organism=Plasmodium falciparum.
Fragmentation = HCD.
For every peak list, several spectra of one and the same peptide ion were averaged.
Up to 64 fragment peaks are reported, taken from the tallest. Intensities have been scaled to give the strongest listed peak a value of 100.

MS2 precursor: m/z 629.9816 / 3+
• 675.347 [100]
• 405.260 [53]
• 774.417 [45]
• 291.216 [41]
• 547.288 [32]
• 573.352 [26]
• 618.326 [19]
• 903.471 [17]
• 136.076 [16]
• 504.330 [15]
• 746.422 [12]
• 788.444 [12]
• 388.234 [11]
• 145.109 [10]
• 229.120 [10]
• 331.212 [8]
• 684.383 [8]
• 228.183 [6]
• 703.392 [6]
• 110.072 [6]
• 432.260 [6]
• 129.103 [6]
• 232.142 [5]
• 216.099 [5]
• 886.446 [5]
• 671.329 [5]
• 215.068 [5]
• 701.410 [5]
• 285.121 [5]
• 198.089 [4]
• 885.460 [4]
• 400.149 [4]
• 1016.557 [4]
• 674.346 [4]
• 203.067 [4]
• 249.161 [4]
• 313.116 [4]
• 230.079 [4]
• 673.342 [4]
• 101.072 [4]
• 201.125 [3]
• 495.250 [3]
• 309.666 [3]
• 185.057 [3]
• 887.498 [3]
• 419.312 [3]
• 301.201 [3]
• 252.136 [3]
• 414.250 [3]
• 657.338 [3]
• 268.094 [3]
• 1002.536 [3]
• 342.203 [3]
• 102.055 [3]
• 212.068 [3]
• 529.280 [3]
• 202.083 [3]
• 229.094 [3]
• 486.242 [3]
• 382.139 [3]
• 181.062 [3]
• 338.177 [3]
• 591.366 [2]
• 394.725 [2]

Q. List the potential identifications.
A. [+144.1021]-SVTDAGVIDSQS[+79.9663]VNK[+144.1021]
Confidence in the match: fairly confident
Other possibilities: [+144.1021]-SVTDAGVIDS[+79.9663]QSVNK[+144.1021], doubtful
The fragments leave the site open.

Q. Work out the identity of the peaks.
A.
mz,ion
675.347,b(6)
405.260,y(2)
774.417,b(7)
291.216,y(1)
547.288,b(4)
573.352,y(4)-H3PO4
618.326,b(5)
903.471,y(7)-H3PO4
504.330,y(3)
746.422,a(7)
788.444,y(6)-H3PO4
388.234,y(2)-NH3
145.109,cleaved tag
229.120,int(ID)
331.212,b(2)
432.260,b(3)
232.142,b(1)
216.099,int(SQ)
671.329,y(4)
701.410,y(5)-H3PO4
198.089,int(SQ-H2O)
1016.557,y(8)-H3PO4
203.067,int(DS)
101.072,Q immonium
201.125,int(VT)
185.057,int(DS-H2O)
887.498,b(8)
414.250,b(3)-H2O
657.338,b(6)-H2O
1002.536,b(9)
529.280,b(4)-H2O
486.242,y(12) 3+
394.725,y(6)-H3PO4 2+